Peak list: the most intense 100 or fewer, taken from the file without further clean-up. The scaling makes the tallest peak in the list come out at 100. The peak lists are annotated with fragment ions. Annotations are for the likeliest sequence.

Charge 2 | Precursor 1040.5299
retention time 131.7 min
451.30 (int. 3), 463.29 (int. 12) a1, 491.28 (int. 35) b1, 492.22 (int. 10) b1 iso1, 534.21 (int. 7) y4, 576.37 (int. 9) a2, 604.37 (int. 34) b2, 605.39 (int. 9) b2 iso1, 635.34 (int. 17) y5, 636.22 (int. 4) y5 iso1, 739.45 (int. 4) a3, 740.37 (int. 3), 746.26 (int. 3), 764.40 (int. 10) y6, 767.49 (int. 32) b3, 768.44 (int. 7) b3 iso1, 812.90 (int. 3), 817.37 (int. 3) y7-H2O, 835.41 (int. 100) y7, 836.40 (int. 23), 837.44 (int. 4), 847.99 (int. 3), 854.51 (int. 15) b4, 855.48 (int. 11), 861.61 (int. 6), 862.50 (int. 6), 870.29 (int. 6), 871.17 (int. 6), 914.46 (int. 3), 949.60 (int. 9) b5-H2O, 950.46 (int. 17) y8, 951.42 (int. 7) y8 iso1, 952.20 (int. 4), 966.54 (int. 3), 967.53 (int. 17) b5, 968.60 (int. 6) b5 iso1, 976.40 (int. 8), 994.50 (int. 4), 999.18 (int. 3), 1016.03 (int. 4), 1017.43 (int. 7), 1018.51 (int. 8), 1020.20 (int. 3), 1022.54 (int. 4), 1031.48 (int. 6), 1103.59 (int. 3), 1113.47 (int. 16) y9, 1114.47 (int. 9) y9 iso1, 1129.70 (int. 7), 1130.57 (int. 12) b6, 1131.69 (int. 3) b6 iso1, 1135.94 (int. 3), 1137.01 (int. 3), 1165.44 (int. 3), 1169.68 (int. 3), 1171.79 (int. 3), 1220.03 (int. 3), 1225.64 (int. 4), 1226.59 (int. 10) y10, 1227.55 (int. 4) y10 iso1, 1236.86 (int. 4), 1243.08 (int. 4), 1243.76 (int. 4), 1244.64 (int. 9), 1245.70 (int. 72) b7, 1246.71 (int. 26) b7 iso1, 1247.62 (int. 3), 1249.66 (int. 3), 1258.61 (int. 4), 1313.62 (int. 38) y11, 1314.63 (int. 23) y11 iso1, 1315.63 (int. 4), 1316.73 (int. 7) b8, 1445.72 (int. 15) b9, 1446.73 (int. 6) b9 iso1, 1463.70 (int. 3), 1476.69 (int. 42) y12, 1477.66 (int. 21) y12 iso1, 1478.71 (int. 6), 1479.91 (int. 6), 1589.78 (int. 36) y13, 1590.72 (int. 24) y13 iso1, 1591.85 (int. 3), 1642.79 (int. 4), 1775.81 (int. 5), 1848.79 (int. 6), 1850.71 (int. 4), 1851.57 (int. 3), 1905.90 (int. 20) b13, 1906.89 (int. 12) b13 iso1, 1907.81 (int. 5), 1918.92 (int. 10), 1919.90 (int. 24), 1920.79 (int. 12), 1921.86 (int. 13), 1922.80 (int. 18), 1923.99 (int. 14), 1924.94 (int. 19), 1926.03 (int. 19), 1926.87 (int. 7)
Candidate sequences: {"[+304.2071]-WLYSLYDAETLMDR": 0.99}
Elemental formula: C89[13C]7H143N19[15N]2O28S | Theoretical neutral mass: 2079.0308 Da | Mass error: +7.0 ppm | Share of listed intensity explained: 66% | Cleavages seen: 11 of 13 | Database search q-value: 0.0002 | Source protein: Protein cereblon (CRBN, Q96SW2) | Residues: 243-256 | Precursor neutral mass: 2079.045 Da

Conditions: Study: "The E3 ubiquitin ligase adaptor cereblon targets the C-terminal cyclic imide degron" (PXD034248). Species of origin: Homo sapiens. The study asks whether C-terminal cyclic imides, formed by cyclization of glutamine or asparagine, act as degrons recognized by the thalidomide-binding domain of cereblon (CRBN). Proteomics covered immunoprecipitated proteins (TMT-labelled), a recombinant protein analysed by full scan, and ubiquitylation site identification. Peptides were produced with trypsin as the protease. Fragmentation | CID. Fragment tolerance: 0.5 m/z.